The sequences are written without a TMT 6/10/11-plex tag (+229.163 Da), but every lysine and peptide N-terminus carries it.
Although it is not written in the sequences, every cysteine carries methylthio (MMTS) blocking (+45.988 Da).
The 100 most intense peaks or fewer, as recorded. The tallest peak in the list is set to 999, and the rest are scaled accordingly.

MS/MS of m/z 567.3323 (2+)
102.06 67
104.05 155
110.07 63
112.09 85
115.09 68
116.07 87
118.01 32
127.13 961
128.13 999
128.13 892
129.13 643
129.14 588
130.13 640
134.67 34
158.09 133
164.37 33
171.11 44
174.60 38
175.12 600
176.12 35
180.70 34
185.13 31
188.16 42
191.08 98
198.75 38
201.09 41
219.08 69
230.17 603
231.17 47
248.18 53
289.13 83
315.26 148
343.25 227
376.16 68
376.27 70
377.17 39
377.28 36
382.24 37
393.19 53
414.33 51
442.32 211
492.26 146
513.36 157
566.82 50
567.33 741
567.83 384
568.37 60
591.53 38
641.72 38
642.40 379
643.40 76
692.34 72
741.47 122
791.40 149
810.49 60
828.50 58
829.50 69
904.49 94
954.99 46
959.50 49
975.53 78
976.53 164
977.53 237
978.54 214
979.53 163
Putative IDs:
  LVAEVSMR - 0.99
PTMs: only the fixed ones | Calculated monoisotopic mass: 1132.6477 Da | Source protein: Protein-glutamine gamma-glutamyltransferase 2 (TGM2, A0A5F9DES5) | Species: Oryctolagus cuniculus | Stretches of unproven order: none
Explained peaks: {"102.06": "immonium E", "104.05": "immonium M", "112.09": "immonium R-NH3", "127.13": "tag reporter", "128.13": "tag reporter", "128.13": "tag reporter", "129.13": "tag reporter", "129.14": "tag reporter", "130.13": "tag reporter", "158.09": "y(1)-NH3", "171.11": "internal VA", "175.12": "y(1)", "176.12": "y(1) iso1", "191.08": "internal SM-CO", "201.09": "internal AE", "219.08": "internal SM", "230.17": "intact tag", "231.17": "intact tag iso1", "289.13": "y(2)-NH3", "315.26": "a(1)", "343.25": "b(1)", "376.16": "y(3)-NH3", "393.19": "y(3)", "414.33": "a(2)", "442.32": "b(2)", "492.26": "y(4)", "513.36": "b(3)", "567.33": "parent^2", "567.83": "parent^2 iso1", "642.40": "b(4)", "643.40": "b(4) iso1", "692.34": "y(6)", "741.47": "b(5)", "791.40": "y(7)", "810.49": "b(6)-H2O", "828.50": "b(6)"}

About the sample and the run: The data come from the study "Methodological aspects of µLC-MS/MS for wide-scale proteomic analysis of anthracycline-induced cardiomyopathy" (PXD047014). Sample: Oryctolagus cuniculus. Sample details: strain: New Zealand White; material: left ventricular myocardium; tmt channels: daunorubicin-treated and saline control, 3 animals each. Enzyme used for proteolysis: trypsin. Which instrument and fragmentation? Q Exactive and HCD.